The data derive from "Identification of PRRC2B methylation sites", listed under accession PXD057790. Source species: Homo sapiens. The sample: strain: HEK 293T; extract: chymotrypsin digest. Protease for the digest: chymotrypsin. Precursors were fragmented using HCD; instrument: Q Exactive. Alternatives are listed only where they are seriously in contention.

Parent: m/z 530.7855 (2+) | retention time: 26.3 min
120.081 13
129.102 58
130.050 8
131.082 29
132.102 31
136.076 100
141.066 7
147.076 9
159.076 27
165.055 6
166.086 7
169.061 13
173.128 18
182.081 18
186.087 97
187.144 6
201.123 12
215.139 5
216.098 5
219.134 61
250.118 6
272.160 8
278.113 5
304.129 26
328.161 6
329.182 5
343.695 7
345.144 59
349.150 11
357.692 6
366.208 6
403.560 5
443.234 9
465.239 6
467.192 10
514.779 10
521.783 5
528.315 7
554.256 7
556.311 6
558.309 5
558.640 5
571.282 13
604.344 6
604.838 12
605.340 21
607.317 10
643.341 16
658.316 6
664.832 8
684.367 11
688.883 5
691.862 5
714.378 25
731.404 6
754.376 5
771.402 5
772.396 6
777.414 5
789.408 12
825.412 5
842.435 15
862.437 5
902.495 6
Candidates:
#1 SAIKQDAQSL (confidence 0.99)
Mods: none
Monoisotopic mass: 1059.5560 Da
Share of listed intensity explained: 31%
Bonds covered: 7 of 9
From protein: Nucleolar RNA helicase 2 (DDX21, Q9NR30)
Residues: 458-467
Species: Homo sapiens
Fragment ions:
120.081 13 unassigned
129.102 58 unassigned
130.050 8 unassigned
131.082 29 a2+
132.102 31 y1+
136.076 100 unassigned
141.066 7 b2-H2O+
147.076 9 unassigned
159.076 27 b2+
165.055 6 unassigned
166.086 7 unassigned
169.061 13 unassigned
173.128 18 unassigned
182.081 18 unassigned
186.087 97 unassigned
187.144 6 unassigned
201.123 12 y2-H2O+
215.139 5 unassigned
216.098 5 unassigned
219.134 61 y2+
250.118 6 unassigned
272.160 8 b3+
278.113 5 unassigned
304.129 26 unassigned
328.161 6 unassigned
329.182 5 y3-H2O+
343.695 7 unassigned
345.144 59 unassigned
349.150 11 unassigned
357.692 6 b7++
366.208 6 unassigned
403.560 5 unassigned
443.234 9 y8-NH3++
465.239 6 b9++
467.192 10 unassigned
514.779 10 unassigned
521.783 5 precursor-H2O++
528.315 7 b5+
554.256 7 unassigned
556.311 6 unassigned
558.309 5 unassigned
558.640 5 unassigned
571.282 13 unassigned
604.344 6 unassigned
604.838 12 unassigned
605.340 21 unassigned
607.317 10 unassigned
643.341 16 b6+
658.316 6 unassigned
664.832 8 unassigned
684.367 11 unassigned
688.883 5 unassigned
691.862 5 unassigned
714.378 25 b7+
731.404 6 unassigned
754.376 5 unassigned
771.402 5 y7-H2O+
772.396 6 unassigned
777.414 5 unassigned
789.408 12 y7+
825.412 5 b8-NH3+
842.435 15 b8+
862.437 5 unassigned
902.495 6 y8+